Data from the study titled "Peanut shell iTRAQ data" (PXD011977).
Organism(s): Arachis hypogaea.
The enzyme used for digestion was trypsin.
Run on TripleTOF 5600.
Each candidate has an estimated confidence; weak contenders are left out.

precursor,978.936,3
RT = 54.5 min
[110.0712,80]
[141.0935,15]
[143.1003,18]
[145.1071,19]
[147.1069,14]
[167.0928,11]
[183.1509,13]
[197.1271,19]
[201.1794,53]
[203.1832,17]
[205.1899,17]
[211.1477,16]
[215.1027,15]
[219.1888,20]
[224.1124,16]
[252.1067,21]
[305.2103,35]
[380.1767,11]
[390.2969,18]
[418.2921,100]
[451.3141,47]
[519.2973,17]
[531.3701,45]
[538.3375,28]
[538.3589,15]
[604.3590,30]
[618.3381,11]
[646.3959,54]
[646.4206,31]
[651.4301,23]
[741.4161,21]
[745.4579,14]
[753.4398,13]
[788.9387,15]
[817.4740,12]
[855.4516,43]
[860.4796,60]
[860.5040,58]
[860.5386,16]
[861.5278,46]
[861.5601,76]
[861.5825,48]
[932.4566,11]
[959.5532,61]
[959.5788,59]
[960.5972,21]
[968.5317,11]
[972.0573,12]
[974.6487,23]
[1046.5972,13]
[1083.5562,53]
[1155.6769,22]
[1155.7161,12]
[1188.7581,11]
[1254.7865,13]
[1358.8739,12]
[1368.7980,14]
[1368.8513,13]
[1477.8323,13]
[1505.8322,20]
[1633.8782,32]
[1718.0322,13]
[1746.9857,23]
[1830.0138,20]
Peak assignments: 451.3141 = y1, 538.3589 = y2, 651.4301 = y3, 861.5601 = y5, 974.6487 = y6, 1188.7581 = y8, 1358.8739 = y10, 418.2921 = b1, 531.3701 = b2, 646.3959 = b3, 745.4579 = b4, 860.5040 = b5, 959.5788 = b6, 1155.6769 = b8, 1368.7980 = b11, 1505.8322 = b12, 753.4398 = b12²⁺, 788.9387 = b13²⁺, 1633.8782 = b14, 817.4740 = b14²⁺, 1746.9857 = b15, 1830.0138 = b16-H2O, 972.0573 = b17-H2O²⁺, 390.2969 = a1, 252.1067 = internal GGH, 110.0712 = immonium H, 305.2103 = intact tag
Peptide: [iTRAQ8plex]-LIDVDVPVVGGHAGITILPLLSK[iTRAQ8plex] (confident, 99%)
Theoretical neutral mass: 2933.7779 Da; Share of listed intensity explained: 50%; Backbone bonds with an ion: 17 of 22; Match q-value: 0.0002; Precursor neutral mass: 2933.786 Da